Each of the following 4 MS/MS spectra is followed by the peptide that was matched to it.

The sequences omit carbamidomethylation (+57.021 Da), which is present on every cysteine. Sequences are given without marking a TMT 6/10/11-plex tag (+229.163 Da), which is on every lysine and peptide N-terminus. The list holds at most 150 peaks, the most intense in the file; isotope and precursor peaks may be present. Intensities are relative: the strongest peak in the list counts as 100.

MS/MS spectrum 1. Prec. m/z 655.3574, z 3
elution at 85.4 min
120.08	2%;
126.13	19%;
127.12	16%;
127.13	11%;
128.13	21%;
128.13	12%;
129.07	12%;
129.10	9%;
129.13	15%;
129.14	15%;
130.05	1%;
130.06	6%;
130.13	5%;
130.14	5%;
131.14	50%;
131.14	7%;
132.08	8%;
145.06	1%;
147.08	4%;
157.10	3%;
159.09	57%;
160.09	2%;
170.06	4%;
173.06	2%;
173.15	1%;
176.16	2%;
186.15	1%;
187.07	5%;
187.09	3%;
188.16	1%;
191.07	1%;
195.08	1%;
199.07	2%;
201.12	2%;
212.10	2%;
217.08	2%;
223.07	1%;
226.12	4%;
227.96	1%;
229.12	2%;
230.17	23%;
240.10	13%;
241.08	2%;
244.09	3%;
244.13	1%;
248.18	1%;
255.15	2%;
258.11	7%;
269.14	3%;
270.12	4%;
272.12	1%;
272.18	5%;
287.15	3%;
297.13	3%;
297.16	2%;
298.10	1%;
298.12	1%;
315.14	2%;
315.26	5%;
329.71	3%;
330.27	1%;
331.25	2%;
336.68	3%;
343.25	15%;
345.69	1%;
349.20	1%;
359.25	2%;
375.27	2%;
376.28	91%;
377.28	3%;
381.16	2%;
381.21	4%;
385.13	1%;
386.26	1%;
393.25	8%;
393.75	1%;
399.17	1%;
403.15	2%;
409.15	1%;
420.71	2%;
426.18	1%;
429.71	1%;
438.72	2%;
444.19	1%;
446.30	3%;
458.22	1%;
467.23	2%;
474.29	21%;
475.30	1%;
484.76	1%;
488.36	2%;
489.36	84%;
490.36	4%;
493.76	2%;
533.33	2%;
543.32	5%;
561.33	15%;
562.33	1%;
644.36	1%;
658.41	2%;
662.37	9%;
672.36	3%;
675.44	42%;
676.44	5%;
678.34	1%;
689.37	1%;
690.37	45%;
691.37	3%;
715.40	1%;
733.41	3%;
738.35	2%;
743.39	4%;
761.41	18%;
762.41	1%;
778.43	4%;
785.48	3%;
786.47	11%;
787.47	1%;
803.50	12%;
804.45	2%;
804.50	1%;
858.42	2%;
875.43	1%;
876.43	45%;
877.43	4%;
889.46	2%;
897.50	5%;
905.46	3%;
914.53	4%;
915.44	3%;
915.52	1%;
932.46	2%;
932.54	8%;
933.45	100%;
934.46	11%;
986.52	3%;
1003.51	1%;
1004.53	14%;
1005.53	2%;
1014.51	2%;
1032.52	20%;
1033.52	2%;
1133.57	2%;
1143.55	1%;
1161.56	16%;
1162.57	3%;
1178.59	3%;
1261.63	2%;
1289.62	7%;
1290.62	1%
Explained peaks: 376.28 y1, 489.36 y2, 675.44 y3, 803.50 y4, 932.54 y5, 343.25 b1, 474.29 b2, 561.33 b3, 690.37 b4, 761.41 b5, 876.43 b6, 933.45 b7, 1032.52 b8, 1161.56 b9, 1289.62 b10, 359.25 y1-NH3, 658.41 y3-NH3, 329.71 y3-NH3++, 785.48 y4-H2O, 786.47 y4-NH3, 914.53 y5-H2O, 915.52 y5-NH3, 543.32 b3-H2O, 672.36 b4-H2O, 743.39 b5-H2O, 858.42 b6-H2O, 915.44 b7-H2O, 1014.51 b8-H2O, 1143.55 b9-H2O, 315.26 a1, 446.30 a2, 533.33 a3, 662.37 a4, 733.41 a5, 905.46 a7, 1004.53 a8, 1133.57 a9, 1261.63 a10, 129.10 int(GV-CO), 145.06 int(DG-CO), 157.10 int(GV), 173.06 int(DG), 187.07 int(AD), 199.07 int(SE-H2O), 201.12 int(VE-CO), 217.08 int(SE), 229.12 int(VE), 240.10 int(EQ-H2O), 244.09 int(ADG), 258.11 int(EQ), 272.12 int(DGV), 287.15 int(QW-CO), 315.14 int(QW), 403.15 int(SEAD), 426.18 int(EQW-H2O), 444.19 int(EQW), 159.09 immonium W, 230.17 whole tag, 126.13 reporter, 127.12 reporter, 127.13 reporter, 128.13 reporter, 128.13 reporter, 129.13 reporter, 129.14 reporter, 130.13 reporter, 130.14 reporter, 131.14 reporter, 131.14 reporter, 160.09 immonium W isotope, 377.28 y1 isotope, 475.30 b2 isotope, 490.36 y2 isotope, 562.33 b3 isotope, 676.44 y3 isotope, 691.37 b4 isotope, 762.41 b5 isotope, 787.47 y4-NH3 isotope, 804.50 y4 isotope, 877.43 b6 isotope, 934.46 b7 isotope, 1005.53 a8 isotope, 1033.52 b8 isotope, 1162.57 b9 isotope, 1290.62 b10 isotope
Leading candidate: LMSEADGVEQWIK, 99%
Mods: only the fixed ones | Theoretical neutral mass: 1963.0490 Da | Precursor error: +0.7 ppm | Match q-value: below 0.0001 | Protein: Spectrin beta chain (beta-Spec, Q00963) | Measured neutral mass: 1963.050 Da

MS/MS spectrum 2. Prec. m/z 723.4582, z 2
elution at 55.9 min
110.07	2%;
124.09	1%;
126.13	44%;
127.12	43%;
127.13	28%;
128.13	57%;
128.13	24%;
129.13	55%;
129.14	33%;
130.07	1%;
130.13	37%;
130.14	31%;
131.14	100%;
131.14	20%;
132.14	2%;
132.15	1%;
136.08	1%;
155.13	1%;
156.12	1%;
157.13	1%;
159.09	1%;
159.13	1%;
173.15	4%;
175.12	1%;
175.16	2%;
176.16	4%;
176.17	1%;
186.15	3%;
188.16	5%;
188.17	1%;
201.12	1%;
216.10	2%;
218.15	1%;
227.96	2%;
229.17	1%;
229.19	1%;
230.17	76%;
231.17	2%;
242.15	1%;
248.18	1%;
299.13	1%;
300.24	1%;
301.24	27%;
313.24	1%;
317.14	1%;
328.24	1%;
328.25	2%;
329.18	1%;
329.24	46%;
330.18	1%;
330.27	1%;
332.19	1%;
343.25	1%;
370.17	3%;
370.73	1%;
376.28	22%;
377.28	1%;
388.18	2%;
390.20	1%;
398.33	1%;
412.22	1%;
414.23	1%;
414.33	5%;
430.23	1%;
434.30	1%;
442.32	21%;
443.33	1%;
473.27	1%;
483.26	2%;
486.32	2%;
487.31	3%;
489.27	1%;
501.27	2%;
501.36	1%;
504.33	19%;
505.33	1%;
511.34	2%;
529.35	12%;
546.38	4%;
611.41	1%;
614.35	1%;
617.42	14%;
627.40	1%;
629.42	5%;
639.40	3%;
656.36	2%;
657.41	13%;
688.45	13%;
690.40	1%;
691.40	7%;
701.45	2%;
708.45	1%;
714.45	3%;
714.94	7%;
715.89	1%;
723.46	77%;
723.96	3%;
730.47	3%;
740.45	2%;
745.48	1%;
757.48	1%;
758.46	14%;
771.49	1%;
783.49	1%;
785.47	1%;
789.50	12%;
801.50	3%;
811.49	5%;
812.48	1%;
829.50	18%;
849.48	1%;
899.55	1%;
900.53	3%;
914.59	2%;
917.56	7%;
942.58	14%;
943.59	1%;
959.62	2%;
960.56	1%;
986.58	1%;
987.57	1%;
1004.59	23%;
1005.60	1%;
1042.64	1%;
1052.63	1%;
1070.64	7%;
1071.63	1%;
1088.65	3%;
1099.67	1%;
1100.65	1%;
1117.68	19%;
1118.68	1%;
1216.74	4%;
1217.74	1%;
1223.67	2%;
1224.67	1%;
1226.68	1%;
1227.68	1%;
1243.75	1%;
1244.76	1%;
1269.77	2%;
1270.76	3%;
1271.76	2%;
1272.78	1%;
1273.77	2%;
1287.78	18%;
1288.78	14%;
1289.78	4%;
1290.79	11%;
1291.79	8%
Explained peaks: 376.28 y1, 504.33 y2, 617.42 y3, 688.45 y4, 789.50 y5, 917.56 y6, 1004.59 y7, 1117.68 y8, 329.24 b1, 442.32 b2, 529.35 b3, 657.41 b4, 758.46 b5, 829.50 b6, 942.58 b7, 1070.64 b8, 486.32 y2-H2O, 487.31 y2-NH3, 771.49 y5-H2O, 899.55 y6-H2O, 900.53 y6-NH3, 986.58 y7-H2O, 987.57 y7-NH3, 1099.67 y8-H2O, 1100.65 y8-NH3, 511.34 b3-H2O, 639.40 b4-H2O, 740.45 b5-H2O, 811.49 b6-H2O, 812.48 b6-NH3, 1052.63 b8-H2O, 301.24 a1, 414.33 a2, 501.36 a3, 629.42 a4, 730.47 a5, 801.50 a6, 914.59 a7, 1042.64 a8, 714.45 parent-H2O++, 714.94 parent-NH3++, 723.46 parent++, 201.12 int(IS), 216.10 int(SQ), 242.15 int(LQ), 299.13 int(SQT-H2O), 317.14 int(SQT), 329.18 int(ISQ), 388.18 int(SQTA), 414.23 int(QTAL), 430.23 int(ISQT), 230.17 whole tag, 126.13 reporter, 127.12 reporter, 127.13 reporter, 128.13 reporter, 128.13 reporter, 129.13 reporter, 129.14 reporter, 130.13 reporter, 130.14 reporter, 131.14 reporter, 131.14 reporter, 132.14 reporter isotope, 132.15 reporter isotope, 231.17 whole tag isotope, 377.28 y1 isotope, 443.33 b2 isotope, 505.33 y2 isotope, 723.96 parent++ isotope, 943.59 b7 isotope, 1005.60 y7 isotope, 1118.68 y8 isotope
Leading candidate: VISQTALQK, 99%
Mods: only the fixed ones | Theoretical neutral mass: 1444.9019 Da | Precursor error: -0.0 ppm | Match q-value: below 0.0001 | Protein: Nucleolar GTP-binding protein 2 (Ns2, Q7JXU4) | Measured neutral mass: 1444.902 Da

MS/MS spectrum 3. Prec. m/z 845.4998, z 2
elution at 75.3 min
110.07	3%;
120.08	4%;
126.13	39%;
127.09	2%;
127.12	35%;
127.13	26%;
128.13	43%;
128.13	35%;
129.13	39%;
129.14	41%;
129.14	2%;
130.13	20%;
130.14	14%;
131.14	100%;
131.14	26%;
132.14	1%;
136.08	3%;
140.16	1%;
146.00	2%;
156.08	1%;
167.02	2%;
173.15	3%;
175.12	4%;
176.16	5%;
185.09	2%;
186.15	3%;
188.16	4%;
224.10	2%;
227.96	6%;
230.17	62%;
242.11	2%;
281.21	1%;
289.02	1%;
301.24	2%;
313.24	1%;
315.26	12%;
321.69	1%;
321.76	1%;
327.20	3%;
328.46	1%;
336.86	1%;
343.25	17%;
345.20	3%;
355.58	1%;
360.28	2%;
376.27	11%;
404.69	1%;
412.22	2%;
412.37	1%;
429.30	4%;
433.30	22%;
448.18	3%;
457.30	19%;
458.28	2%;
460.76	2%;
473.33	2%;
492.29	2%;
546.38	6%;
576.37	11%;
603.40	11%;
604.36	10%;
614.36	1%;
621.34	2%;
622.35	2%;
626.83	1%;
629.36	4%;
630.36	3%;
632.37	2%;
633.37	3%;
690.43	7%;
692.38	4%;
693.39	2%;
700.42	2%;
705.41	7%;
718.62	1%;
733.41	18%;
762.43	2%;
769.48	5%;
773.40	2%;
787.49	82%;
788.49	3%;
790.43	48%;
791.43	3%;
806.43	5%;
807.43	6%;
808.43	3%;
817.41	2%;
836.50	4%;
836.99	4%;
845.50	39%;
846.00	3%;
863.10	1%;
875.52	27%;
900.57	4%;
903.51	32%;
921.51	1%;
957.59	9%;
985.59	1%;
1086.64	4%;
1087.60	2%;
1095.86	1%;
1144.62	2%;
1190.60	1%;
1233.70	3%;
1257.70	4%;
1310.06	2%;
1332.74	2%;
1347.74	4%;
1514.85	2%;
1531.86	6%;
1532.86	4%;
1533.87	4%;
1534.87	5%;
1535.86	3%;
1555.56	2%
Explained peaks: 376.27 y1, 433.30 y2, 546.38 y3, 603.40 y4, 690.43 y5, 787.49 y6, 900.57 y7, 957.59 y8, 1086.64 y9, 1233.70 y10, 1347.74 y11, 343.25 b1, 457.30 b2, 604.36 b3, 733.41 b4, 790.43 b5, 903.51 b6, 1087.60 b8, 1144.62 b9, 1257.70 b10, 769.48 y6-H2O, 773.40 b5-NH3, 315.26 a1, 429.30 a2, 576.37 a3, 705.41 a4, 762.43 a5, 875.52 a6, 836.50 parent-H2O++, 836.99 parent-NH3++, 845.50 parent++, 185.09 int(PS), 224.10 int(PSG-H2O), 242.11 int(PSG), 412.22 int(PSGIG), 448.18 int(NFEG), 120.08 immonium F, 230.17 whole tag, 126.13 reporter, 127.12 reporter, 127.13 reporter, 128.13 reporter, 128.13 reporter, 129.13 reporter, 129.14 reporter, 129.14 reporter, 130.13 reporter, 130.14 reporter, 131.14 reporter, 131.14 reporter, 132.14 reporter isotope, 788.49 y6 isotope, 791.43 b5 isotope, 846.00 parent++ isotope
Leading candidate: LNFEGIPSGIGK, 99%
Mods: only the fixed ones | Theoretical neutral mass: 1688.9867 Da | Precursor error: -1.0 ppm | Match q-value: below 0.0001 | Protein: Protein flightless-1 (fliI, Q24020) | Measured neutral mass: 1688.985 Da

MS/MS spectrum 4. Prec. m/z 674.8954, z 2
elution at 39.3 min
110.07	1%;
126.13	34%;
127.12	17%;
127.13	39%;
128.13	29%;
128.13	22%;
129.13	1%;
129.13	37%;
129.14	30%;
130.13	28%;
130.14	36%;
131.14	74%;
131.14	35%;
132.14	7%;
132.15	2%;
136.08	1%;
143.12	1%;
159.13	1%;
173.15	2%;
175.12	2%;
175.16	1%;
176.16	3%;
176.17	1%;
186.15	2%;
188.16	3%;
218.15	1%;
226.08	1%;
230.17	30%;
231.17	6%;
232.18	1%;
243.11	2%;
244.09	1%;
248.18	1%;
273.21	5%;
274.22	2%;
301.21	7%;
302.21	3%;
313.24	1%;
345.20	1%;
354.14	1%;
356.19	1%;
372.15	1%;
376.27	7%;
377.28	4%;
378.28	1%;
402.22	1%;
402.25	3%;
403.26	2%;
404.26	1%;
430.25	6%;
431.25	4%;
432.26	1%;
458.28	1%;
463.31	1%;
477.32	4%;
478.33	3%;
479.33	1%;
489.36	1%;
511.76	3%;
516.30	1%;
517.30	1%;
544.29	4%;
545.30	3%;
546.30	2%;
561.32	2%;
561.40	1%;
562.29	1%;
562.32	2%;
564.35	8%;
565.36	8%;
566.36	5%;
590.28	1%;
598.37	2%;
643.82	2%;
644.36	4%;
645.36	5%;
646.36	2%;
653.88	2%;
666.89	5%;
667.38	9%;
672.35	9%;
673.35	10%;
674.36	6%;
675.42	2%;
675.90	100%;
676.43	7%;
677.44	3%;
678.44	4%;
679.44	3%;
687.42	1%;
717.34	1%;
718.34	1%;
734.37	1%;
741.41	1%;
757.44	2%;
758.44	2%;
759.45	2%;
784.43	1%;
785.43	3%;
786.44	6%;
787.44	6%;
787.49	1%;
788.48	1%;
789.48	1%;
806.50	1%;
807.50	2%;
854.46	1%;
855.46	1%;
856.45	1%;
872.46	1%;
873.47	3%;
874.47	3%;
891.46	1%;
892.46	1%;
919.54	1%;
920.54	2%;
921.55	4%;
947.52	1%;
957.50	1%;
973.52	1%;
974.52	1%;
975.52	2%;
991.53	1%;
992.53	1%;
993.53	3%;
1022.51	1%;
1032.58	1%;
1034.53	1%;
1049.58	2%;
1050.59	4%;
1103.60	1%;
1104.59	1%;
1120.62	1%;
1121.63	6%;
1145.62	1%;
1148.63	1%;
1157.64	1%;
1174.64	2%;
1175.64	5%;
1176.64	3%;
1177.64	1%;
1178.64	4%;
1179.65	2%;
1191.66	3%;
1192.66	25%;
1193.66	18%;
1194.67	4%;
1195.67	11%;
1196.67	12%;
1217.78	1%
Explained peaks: 376.27 y1, 477.32 y2, 564.35 y3, 677.44 y4, 919.54 y6, 301.21 b1, 430.25 b2, 544.29 b3, 672.35 b4, 785.43 b5, 872.46 b6, 973.52 b7, 787.49 y5-H2O, 788.48 y5-NH3, 854.46 b6-H2O, 273.21 a1, 402.25 a2, 516.30 a3, 644.36 a4, 757.44 a5, 354.14 int(ENQ-H2O), 356.19 int(NQI), 372.15 int(ENQ), 230.17 whole tag, 126.13 reporter, 127.12 reporter, 127.13 reporter, 128.13 reporter, 128.13 reporter, 129.13 reporter, 129.13 reporter, 129.14 reporter, 130.13 reporter, 130.14 reporter, 131.14 reporter, 131.14 reporter, 132.14 reporter isotope, 132.15 reporter isotope, 231.17 whole tag isotope, 232.18 whole tag 2nd isotope, 274.22 a1 isotope, 302.21 b1 isotope, 377.28 y1 isotope, 378.28 y1 2nd isotope
Leading candidate: AENQISTK, 99%
Mods: only the fixed ones | Theoretical neutral mass: 1347.7764 Da | Precursor error: -0.1 ppm | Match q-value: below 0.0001 | Protein: IGF-II mRNA-binding protein, isoform L (Imp, M9NF14) | Measured neutral mass: 1347.776 Da

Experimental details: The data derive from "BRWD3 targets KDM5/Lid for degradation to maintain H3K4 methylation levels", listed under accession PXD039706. The specimen is from Drosophila melanogaster. The study asks how the Cul4-DDB1 substrate receptor BRWD3 controls H3K4 methylation in Drosophila. Anti-HA immunoprecipitates from embryos expressing BRWD3-HA and from Oregon-R control embryos (three biological replicates each) were TMT-labelled, pooled and analysed together to find BRWD3 interactors. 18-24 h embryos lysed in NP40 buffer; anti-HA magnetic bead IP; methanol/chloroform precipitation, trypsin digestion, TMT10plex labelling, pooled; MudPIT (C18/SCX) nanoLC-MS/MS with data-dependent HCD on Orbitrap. Conditions of this sample: material: embryos; time: 18-24 h after egg laying; extract: anti-HA immunoprecipitation; mixed conditions: BRWD3-HA IP and Oregon-R control IP, 3 replicates each. Digested with trypsin. Acquired on Orbitrap Fusion with HCD.